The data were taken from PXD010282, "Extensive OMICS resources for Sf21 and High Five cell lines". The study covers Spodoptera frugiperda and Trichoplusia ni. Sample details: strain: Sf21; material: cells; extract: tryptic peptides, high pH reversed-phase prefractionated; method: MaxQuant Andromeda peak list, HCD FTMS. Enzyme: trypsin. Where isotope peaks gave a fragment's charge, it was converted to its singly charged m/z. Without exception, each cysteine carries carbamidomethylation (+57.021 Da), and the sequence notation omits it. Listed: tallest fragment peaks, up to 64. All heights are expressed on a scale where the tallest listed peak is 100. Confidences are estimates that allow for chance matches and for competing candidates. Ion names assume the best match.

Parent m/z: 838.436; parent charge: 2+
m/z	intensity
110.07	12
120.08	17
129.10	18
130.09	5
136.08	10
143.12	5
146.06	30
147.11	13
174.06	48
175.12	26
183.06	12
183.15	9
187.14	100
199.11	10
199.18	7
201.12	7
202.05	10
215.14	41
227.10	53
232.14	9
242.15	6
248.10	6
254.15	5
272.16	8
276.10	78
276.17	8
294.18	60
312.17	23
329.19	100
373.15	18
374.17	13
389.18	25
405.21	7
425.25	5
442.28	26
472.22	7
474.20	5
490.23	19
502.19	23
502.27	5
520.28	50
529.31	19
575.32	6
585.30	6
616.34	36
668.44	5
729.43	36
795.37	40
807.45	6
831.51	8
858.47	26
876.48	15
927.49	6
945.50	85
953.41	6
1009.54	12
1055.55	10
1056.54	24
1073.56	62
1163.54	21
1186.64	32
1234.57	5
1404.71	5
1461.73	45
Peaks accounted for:
175.12 → y1
232.14 → y2
329.19 → y3
442.28 → y4
529.31 → y5
616.34 → y6
729.43 → y7
858.47 → y8
945.50 → y9
1073.56 → y10
1186.64 → y11
1404.71 → y12
1461.73 → y13
215.14 → b2
272.16 → b3
490.23 → b4
312.17 → y3-NH3
425.25 → y4-NH3
927.49 → y9-H2O
1055.55 → y10-H2O
1056.54 → y10-NH3
254.15 → b3-H2O
472.22 → b4-H2O
585.30 → b5-H2O
187.14 → a2
201.12 → internal-LS
242.15 → internal-LQ
248.10 → internal-GW[Dioxidation]-CO
276.10 → internal-GW[Dioxidation]
389.18 → internal-LGW[Dioxidation]
502.27 → internal-LGW[Dioxidation]L
Leading candidate: TLGW[Dioxidation]LQSELSSLPGR
Estimated probability: 90%
PTMs: dioxidation on W4
Calculated monoisotopic mass: 1674.8577 Da
Explained intensity: 61%
Bond coverage: 13 of 14
Measured neutral mass: 1674.857 Da